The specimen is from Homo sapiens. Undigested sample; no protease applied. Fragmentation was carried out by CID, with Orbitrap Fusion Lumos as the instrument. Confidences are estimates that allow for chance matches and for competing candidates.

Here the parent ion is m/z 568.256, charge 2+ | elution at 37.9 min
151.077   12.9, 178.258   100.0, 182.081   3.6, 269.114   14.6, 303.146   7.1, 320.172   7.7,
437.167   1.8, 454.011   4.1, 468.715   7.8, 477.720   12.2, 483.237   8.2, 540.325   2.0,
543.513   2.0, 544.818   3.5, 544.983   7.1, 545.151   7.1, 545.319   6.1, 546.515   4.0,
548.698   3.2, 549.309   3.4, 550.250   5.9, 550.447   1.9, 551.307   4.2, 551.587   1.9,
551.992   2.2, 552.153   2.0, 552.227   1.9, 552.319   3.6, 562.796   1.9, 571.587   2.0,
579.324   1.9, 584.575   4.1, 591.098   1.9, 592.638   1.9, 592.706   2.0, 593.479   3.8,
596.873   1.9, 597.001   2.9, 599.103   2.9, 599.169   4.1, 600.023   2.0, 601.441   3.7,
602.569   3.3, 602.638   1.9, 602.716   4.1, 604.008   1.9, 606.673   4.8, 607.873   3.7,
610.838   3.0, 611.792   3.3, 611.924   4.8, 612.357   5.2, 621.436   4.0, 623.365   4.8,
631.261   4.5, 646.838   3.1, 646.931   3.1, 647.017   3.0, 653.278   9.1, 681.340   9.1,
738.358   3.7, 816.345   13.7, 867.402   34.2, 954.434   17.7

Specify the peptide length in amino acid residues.
It contains 9 residues.

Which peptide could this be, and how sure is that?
{"YRYPTGESY": "firm, 99%"}

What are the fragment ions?
182.081 [y_1]; 269.114 [y_2]; 653.278 [y_6]; 816.345 [y_7]; 320.172 [b_2]; 483.237 [b_3]; 681.340 [b_5]; 738.358 [b_6]; 867.402 [b_7]; 954.434 [b_8]; 477.720 [b_8^2]; 437.167 [y_4-H2O]; 303.146 [b_2-NH3]; 468.715 [b_8-H2O^2]

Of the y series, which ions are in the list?
y1, y2, y6 and y7.